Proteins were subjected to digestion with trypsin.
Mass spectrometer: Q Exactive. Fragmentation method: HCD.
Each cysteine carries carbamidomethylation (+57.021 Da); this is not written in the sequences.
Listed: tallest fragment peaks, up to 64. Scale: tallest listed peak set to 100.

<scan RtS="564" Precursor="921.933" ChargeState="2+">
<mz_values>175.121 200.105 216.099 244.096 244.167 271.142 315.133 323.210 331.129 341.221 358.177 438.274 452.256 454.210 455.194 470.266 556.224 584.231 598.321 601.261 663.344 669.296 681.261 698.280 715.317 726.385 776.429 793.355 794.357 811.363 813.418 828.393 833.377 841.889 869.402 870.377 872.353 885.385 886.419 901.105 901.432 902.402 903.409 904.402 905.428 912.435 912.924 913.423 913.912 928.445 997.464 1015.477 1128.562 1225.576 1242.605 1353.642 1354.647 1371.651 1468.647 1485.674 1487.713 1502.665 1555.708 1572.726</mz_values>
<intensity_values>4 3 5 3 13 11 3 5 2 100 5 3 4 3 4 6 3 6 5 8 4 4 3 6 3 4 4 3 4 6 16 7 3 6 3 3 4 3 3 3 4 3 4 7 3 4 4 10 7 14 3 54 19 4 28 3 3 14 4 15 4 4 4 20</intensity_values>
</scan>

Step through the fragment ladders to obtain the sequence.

The precursor ion at m/z 921.933 carries charge 2+, so its neutral mass is 1841.851 Da.

Reading the y ions from the C-terminus, with water plus a proton (19.018) as the start:
y2 244.167: +225.149 = tentatively K + P, order unknown
y3 341.221: +97.054 = P
y4 470.266: +129.045 = E
y5 598.321: +128.055 = Q
y6 726.385: +128.064 = Q
y7 813.418: +87.033 = S
y8 928.445: +115.027 = D
y9 1015.477: +87.032 = S
y10 1128.562: +113.085 = L/I
y11 1242.605: +114.043 = N
y12 1371.651: +129.046 = E
y14 1572.726: +201.075 = tentatively N + S, order unknown
Taking the last y ion from MH+ leaves 270.13 = tentatively N + R, order unknown

From a start of one proton (1.007), the b ions read from the N-terminal end:
b? 271.142: +270.135 = tentatively N + R, order unknown
b? 358.177: +87.035 = S
b? 601.261: +243.084 = tentatively D + Q, or E + N, or G + W, order unknown
b? 828.393: +227.132 = tentatively A + R, or L/I + N, or Q + V, order unknown

Across the two ladders, b 358.177 to the complement of y 1371.651: 114.04 = N

So far the sequence reads [270.135 Da]SNENLSDSQQEP[225.149 Da], with masses in place of the unread parts. Mass does not tell L from I, so L stands for either.

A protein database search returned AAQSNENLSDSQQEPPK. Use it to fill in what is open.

AAQ accounts for the 270.135 gap (calc. 270.133).
PK accounts for the 225.149 gap (calc. 225.148).
Its calculated mass is 1841.839 Da, and the precursor gives 1841.851.

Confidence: 99%
Peak assignments: 341.22 = y3; 1015.48 = y9; 1242.61 = y11; 1572.73 = y14; 1128.56 = y10; 813.42 = y7; 928.45 = y8; 1371.65 = y12; 244.17 = y2; 271.14 = b3; 913.42 = parent-NH3²⁺; 601.26 = b6; 828.39 = b8; 811.36 = b8-NH3; 841.89 = y15-H2O²⁺; 584.23 = b6-NH3; 698.28 = b7-NH3; 470.27 = y4; 598.32 = y5; 358.18 = b4; 323.21 = y3-H2O; 216.10 = int QS; 1555.71 = y14-NH3; 1225.58 = y11-NH3; 726.39 = y6; 455.19 = b5-NH3; 912.92 = parent-H2O²⁺; 452.26 = y4-H2O; 1354.65 = y12-H2O M+1; 200.11 = int AQ; 997.46 = y9-H2O; 1353.64 = y12-H2O; 244.10 = int NE; 454.21 = b5-H2O; 886.42 = y16²⁺; 331.13 = int SNE